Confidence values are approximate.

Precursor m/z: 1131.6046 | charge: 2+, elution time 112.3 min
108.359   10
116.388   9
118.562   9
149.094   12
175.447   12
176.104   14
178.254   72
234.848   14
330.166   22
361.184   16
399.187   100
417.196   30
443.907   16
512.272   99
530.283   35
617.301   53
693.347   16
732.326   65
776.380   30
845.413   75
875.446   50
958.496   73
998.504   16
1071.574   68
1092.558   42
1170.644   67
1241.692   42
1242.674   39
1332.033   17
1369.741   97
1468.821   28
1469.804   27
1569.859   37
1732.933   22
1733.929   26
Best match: [+42.0106]-SSLSLYTVQAVLILDQQGER
Reliability: 0.99
Other possibilities: none found
PTMs: acetylation on the N-terminus
Formula: C99H164N26O34
Intensity explained: 80%
Residues the ladder does not order: S1-L3, G18-R20
Identified fragments: 399.187 = b4-H2O | 512.272 = b5-H2O | 1369.741 = y12 | 845.413 = y7 | 958.496 = y8 | 1071.574 = y9 | 1170.644 = y10 | 732.326 = y6 | 617.301 = y5 | 875.446 = b8-H2O | 1092.558 = b10 | 1241.692 = y11 | 1569.859 = y14 | 530.283 = b5 | 417.196 = b4 | 776.380 = b7-H2O | 1468.821 = y13 | 1733.929 = y15 isotope | 1732.933 = y15 | 330.166 = b3 | 693.347 = b6 | 361.184 = y3

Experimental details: The sample: organism: Saccharomyces cerevisiae. The proteins underwent trypsin digestion. MS/MS fragmentation: HCD.